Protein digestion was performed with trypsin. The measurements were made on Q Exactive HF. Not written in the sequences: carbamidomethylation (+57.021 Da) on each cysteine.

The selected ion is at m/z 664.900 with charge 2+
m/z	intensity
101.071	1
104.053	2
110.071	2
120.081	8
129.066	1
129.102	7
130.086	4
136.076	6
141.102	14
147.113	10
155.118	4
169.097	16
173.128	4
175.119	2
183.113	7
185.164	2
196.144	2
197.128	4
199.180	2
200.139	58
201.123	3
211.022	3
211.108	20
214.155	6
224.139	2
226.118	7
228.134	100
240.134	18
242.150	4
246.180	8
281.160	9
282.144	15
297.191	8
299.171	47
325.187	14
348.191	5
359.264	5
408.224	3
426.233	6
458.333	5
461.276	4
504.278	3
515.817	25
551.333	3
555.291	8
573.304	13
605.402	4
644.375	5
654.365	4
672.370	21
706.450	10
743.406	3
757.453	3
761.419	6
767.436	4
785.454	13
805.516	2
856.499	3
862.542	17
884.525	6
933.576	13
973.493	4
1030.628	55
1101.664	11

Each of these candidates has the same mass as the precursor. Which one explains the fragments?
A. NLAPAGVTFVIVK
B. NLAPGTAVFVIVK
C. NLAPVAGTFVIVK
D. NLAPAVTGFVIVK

NLAPAGVTFVIVK, labeled A. Tally of matched b and y ions: 15 for A, 12 for B, 13 for C and 13 for D.

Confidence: secure, 99%
Peak annotations: 147.113 y1, 246.180 y2, 359.264 y3, 458.333 y4, 605.402 y5, 706.450 y6, 805.516 y7, 862.542 y8, 933.576 y9, 1030.628 y10, 515.817 y10++, 1101.664 y11, 551.333 y11++, 228.134 b2, 299.171 b3, 129.102 y1-H2O, 130.086 y1-NH3, 211.108 b2-NH3, 281.160 b3-H2O, 282.144 b3-NH3, 200.139 a2, 101.071 AG-CO internal, 129.066 AG internal, 141.102 AP-CO internal, 169.097 AP internal, 173.128 VT-CO internal, 183.113 VT-H2O internal, 201.123 VT internal, 226.118 PAG internal, 240.134 APA internal, 325.187 PAGV internal, 348.191 VTF internal, 426.233 PAGVT internal, 461.276 TFVI internal, 573.304 PAGVTF internal, 120.081 immonium F